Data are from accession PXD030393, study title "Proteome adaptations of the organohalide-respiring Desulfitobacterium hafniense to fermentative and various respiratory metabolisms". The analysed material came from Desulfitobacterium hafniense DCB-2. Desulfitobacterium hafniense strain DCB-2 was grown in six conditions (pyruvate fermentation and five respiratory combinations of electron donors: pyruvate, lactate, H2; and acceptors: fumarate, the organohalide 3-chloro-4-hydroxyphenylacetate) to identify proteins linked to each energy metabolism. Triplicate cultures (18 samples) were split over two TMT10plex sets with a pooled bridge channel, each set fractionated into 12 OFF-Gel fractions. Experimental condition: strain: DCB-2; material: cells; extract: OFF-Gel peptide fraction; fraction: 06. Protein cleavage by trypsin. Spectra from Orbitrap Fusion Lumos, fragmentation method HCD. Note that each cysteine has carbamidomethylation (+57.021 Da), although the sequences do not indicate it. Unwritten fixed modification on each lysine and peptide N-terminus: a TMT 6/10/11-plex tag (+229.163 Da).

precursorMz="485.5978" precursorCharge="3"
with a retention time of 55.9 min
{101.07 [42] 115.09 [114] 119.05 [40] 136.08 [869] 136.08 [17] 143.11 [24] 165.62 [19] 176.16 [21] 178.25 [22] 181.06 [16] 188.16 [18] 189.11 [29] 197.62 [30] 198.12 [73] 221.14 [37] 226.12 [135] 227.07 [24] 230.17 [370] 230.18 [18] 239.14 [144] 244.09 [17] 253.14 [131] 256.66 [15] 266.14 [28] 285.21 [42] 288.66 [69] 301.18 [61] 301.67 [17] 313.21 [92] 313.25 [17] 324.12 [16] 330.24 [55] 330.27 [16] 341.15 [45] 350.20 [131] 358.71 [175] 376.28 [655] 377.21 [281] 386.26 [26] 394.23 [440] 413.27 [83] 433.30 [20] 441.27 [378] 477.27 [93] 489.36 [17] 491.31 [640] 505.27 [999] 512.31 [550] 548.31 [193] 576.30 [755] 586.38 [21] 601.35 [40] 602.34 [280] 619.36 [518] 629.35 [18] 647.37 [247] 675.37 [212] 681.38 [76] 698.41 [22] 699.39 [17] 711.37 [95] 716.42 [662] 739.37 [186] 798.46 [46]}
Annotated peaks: 376.28 (y1 +K), 491.31 (y2 +D), 619.36 (y3 +Q), 716.42 (y4 +P), 358.71 (y4^2), 377.21 (b1 +M(ox)), 505.27 (b2 +Q), 576.30 (b3 +A), 739.37 (b4 +Y), 601.35 (y3-H2O), 602.34 (y3-NH3), 301.18 (y3-H2O^2), 301.67 (y3-NH3^2), 698.41 (y4-H2O), 699.39 (y4-NH3), 350.20 (y4-NH3^2), 441.27 (b2-CH4SO), 512.31 (b3-CH4SO), 675.37 (b4-CH4SO), 477.27 (a2), 548.31 (a3), 711.37 (a4), 198.12 (int. PQ-CO), 226.12 (int. PQ), 244.09 (int. QD), 341.15 (int. PQD), 101.07 (Q immonium), 136.08 (Y immonium), 230.17 (cleaved tag)
Proposed peptide: M(ox)QAYPQDK
Reliability: almost certain
Modified residues: oxidation on M1; Formula: C58[13C]8H105N13[15N]2O19S; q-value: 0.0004; From protein: Ferredoxin (Dhaf_3403, B8FPI9); Location: 224-231; Residues the ladder does not order: none